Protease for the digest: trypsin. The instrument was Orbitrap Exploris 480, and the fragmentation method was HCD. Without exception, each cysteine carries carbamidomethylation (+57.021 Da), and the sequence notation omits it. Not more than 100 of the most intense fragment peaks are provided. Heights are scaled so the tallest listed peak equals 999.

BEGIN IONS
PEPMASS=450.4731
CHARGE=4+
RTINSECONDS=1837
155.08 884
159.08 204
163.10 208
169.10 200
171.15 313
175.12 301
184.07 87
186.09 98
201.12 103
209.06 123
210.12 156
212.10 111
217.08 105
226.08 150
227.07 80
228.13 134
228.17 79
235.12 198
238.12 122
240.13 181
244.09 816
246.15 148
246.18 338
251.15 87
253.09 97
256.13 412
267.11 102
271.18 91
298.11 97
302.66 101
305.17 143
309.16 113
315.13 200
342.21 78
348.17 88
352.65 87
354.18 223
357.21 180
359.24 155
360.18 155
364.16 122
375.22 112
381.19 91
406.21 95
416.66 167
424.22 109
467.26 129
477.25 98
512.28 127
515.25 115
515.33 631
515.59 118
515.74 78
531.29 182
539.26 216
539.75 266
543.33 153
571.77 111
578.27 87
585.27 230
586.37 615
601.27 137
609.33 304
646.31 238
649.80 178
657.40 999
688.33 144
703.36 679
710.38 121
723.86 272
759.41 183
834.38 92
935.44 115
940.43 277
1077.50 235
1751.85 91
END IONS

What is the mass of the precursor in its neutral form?
1797.863 Da, which is the difference m/z − 1.00728 multiplied by 4.

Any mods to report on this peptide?
None.

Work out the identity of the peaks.
y2 +VK: 246.18
y3 +E: 375.22
y4 +H: 512.28
y5 +P: 609.33
y5²⁺: 305.17
y6 +T: 710.38
y8 +DD: 940.43
y9 +H: 1077.50
y9²⁺: 539.26
y12²⁺ +ANL: 688.33
y13²⁺ +A: 723.86
y14³⁺ +P: 515.25
b2 +PG: 155.08
b3 +T: 256.13
b5 +PA: 424.22
y2-H2O: 228.17
y3-H2O: 357.21
b3-H2O: 238.12
b5-H2O: 406.21
b6-H2O: 477.25
a3: 228.13
internal PAA: 240.13
internal PAAN: 354.18
internal PHE: 364.16
internal PAANL: 467.26
y9²⁺+i: 539.75

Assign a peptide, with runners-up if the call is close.
PGTPAANLHDDTPHEVK - 0.99

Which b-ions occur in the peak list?
b2, b3 and b5.

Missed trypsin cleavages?
No missed cleavages.